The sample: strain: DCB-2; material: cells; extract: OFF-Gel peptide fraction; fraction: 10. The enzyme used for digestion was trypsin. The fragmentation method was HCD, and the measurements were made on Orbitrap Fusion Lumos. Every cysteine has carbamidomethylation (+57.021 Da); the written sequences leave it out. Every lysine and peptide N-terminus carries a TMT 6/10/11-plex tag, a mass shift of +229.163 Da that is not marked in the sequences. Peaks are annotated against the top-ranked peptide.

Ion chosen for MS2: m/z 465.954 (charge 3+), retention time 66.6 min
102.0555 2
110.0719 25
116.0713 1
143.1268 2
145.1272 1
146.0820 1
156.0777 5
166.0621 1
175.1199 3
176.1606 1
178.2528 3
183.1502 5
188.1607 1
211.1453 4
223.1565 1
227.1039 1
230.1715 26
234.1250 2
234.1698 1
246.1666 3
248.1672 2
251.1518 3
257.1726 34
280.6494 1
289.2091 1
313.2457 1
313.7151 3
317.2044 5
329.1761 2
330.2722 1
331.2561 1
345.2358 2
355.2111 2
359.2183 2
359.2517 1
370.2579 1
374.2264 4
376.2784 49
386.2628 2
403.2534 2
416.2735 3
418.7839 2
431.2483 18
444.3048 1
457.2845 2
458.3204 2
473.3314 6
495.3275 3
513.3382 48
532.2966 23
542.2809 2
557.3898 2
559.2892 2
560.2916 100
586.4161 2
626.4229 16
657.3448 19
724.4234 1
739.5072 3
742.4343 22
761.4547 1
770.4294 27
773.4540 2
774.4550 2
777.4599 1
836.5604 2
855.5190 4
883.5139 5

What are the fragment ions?
imm. E 102.0555
imm. H 110.0719
internal PL-CO 183.1502
internal PL 211.1453
internal LH-CO 223.1565
internal EP 227.1039
tag ion 230.1715
internal LH 251.1518
y2++ 257.1726
a1 289.2091
y3++ 313.7151
b1 317.2044
y1-NH3 359.2517
y4++ 370.2579
b2 374.2264
y1 376.2784
a3 403.2534
y5++ 418.7839
b3 431.2483
y2-H2O 495.3275
y2 513.3382
a4 532.2966
b4-H2O 542.2809
b4 560.2916
y3 626.4229
b5 657.3448
y4 739.5072
a6 742.4343
b6 770.4294
y5 836.5604
a7 855.5190
b7 883.5139

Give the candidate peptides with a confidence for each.
SGGEPLLHK - firm

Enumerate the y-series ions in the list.
y1, y2, y3, y4 and y5.

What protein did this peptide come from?
ABC transporter related (Dhaf_4465, B8FVR6), residues 438 to 446.

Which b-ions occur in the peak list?
b1, b2, b3, b4, b5, b6 and b7.